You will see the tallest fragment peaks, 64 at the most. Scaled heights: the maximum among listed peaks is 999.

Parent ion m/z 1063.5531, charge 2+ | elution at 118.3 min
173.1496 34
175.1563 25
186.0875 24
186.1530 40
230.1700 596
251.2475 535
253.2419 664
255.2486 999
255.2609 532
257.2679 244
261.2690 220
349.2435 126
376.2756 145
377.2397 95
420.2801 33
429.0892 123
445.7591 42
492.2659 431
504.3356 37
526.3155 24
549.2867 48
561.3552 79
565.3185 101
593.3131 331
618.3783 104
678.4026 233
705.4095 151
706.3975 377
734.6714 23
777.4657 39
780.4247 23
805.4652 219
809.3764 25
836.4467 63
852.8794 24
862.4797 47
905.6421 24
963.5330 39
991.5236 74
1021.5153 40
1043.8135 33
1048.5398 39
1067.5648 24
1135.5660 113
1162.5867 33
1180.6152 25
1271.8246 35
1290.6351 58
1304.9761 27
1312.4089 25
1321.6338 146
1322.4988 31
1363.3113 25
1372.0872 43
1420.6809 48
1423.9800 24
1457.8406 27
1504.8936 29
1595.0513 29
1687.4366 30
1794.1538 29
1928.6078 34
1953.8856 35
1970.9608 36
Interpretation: (tmt)-FDTLVGEGGGQMSGGQK(tmt) [very high, 99%]
Modified residues: a TMT 6/10/11-plex tag on the N-terminus and a TMT 6/10/11-plex tag on K17
Formula: C85[13C]8H150N22[15N]2O30S
Mass error: +1.7 ppm
Bonds covered: 16 of 16
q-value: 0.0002
Order taken from the database: none
What each peak is:
* 230.1700 = intact tag
* 349.2435 = a1+
* 376.2756 = y1+
* 377.2397 = b1+
* 492.2659 = b2+
* 504.3356 = y2+
* 561.3552 = y3+
* 565.3185 = a3+
* 593.3131 = b3+
* 618.3783 = y4+
* 678.4026 = a4+
* 705.4095 = y5+
* 706.3975 = b4+
* 777.4657 = a5+
* 805.4652 = b5+
* 836.4467 = y6+
* 862.4797 = b6+
* 963.5330 = a7+
* 991.5236 = b7+
* 1021.5153 = y8+
* 1048.5398 = b8+
* 1135.5660 = y10+
* 1162.5867 = b10+
* 1290.6351 = b11+
* 1321.6338 = y12+
* 1420.6809 = y13+

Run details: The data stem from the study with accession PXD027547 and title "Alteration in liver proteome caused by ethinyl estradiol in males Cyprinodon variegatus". The biological source of the sample is Cyprinodon variegatus. Recorded for this sample: run type: fraction series; material: liver; sex: male; TMT mix: 5 ethinyl estradiol 100 ng/L pools and 5 solvent control (DMSO) pools; time: 7 days exposure. Digestion enzyme: trypsin. The experiment used LTQ Orbitrap Elite as its mass spectrometer.